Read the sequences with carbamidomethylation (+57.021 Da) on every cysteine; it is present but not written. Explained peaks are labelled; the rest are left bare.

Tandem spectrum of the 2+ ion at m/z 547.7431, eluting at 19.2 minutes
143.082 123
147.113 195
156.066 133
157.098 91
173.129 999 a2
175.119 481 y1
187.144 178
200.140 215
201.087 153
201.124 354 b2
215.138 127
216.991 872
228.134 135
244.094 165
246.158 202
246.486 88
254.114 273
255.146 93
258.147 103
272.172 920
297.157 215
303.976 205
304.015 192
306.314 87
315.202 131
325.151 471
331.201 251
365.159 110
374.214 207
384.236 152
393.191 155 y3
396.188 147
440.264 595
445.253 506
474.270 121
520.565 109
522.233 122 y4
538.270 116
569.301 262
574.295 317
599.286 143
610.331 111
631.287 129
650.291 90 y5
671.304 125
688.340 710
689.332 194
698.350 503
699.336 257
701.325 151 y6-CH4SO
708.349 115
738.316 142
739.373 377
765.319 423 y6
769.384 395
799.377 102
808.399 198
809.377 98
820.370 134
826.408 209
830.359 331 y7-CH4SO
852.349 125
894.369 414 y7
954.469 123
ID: SLEDQEAM(+15.99)R 99%
Modified residues: oxidation on M8
Mass error: +0.6 ppm
Bond coverage: 6 of 8
Protein: Nestin (NES, A0AAA9SDR8)
Taxon: Bos taurus

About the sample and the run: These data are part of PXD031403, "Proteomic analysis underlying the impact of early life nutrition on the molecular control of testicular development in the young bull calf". Organism(s): Bos taurus. Recorded for this sample: material: testes parenchyma. Enzyme used for proteolysis: trypsin. For these measurements the instrument was Q Exactive and fragmentation was done by HCD.